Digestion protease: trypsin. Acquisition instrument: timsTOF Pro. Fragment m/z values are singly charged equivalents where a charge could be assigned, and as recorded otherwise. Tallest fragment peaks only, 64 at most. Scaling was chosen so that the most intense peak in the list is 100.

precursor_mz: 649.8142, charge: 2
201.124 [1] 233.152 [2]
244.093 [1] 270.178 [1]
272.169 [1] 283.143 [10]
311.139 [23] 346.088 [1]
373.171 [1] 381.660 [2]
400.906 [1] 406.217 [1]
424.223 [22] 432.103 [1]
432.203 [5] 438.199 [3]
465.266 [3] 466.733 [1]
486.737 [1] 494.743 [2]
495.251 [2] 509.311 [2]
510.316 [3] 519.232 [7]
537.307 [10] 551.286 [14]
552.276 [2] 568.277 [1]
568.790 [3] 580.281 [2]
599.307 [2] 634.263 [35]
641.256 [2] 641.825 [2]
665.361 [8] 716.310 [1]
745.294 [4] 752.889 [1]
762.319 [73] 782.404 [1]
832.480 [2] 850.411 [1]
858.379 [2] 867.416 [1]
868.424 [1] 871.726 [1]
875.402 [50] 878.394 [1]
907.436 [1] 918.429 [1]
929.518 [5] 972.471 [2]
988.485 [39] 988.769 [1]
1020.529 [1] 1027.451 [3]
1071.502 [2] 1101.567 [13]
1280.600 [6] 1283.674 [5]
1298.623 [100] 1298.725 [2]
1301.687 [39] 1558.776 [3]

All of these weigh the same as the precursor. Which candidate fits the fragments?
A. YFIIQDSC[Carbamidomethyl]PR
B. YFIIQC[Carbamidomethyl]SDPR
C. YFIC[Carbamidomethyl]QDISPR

A, peptide YFIIQDSC[Carbamidomethyl]PR. b and y ions matched in the spectrum: 17 for A, 14 for B and 9 for C.

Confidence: confident
Assigned peaks: 272.169 (y2), 432.203 (y3), 519.232 (y4), 634.263 (y5), 762.319 (y6), 381.660 (y6++), 875.402 (y7), 438.199 (y7++), 988.485 (y8), 494.743 (y8++), 568.277 (y9++), 311.139 (b2), 424.223 (b3), 537.307 (b4), 665.361 (b5), 867.416 (b7), 1027.451 (b8), 745.294 (y6-NH3), 858.379 (y7-NH3), 406.217 (b3-H2O), 850.411 (b7-NH3), 283.143 (a2), 509.311 (a4), 244.093 (int(QD))